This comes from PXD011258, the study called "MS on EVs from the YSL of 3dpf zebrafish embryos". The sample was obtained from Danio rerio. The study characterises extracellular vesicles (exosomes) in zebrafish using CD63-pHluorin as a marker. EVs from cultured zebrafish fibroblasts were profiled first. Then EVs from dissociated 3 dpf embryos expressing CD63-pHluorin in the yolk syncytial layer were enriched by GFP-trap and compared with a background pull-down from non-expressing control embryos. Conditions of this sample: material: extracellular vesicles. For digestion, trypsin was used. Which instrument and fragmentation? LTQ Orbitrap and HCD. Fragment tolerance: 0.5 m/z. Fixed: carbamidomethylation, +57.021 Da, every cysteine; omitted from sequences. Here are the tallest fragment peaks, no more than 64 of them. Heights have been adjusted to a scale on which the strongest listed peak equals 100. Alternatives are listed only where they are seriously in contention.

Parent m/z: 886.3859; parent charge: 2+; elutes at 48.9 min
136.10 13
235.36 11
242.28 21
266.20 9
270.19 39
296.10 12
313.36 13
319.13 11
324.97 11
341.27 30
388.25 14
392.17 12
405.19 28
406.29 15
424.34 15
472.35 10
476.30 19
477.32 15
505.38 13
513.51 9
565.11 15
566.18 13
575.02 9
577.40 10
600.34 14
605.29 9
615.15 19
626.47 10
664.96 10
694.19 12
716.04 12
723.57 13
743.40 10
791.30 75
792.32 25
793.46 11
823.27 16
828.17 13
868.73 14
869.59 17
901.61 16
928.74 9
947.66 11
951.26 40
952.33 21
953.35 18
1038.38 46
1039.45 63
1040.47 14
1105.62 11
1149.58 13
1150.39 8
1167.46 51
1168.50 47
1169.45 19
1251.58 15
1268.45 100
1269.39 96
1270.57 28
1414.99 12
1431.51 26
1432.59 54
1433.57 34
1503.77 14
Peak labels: [(1268.45, "y10+"), (1269.39, "y10+ iso1"), (791.30, "y6+"), (1167.46, "y9+"), (1168.50, "y9+ iso1"), (1038.38, "y8+"), (951.26, "y7+"), (270.19, "b3+"), (341.27, "b4+"), (405.19, "y3+"), (1431.51, "y11+"), (792.32, "y6+ iso1"), (952.33, "y7+ iso1"), (242.28, "a3+"), (476.30, "a5+ or y7++"), (565.11, "y4+"), (388.25, "y3-NH3+"), (136.10, "immonium Y"), (694.19, "y5+"), (577.40, "a6+"), (605.29, "b6+")]
Hits:
1) VGLAYTESCPECTER (99%)
Elemental formula: C72H114N20O28S2; Calculated mass: 1770.7553 Da; Mass error: +1.1 ppm; Taxon: Danio rerio; Measured neutral mass: 1770.757 Da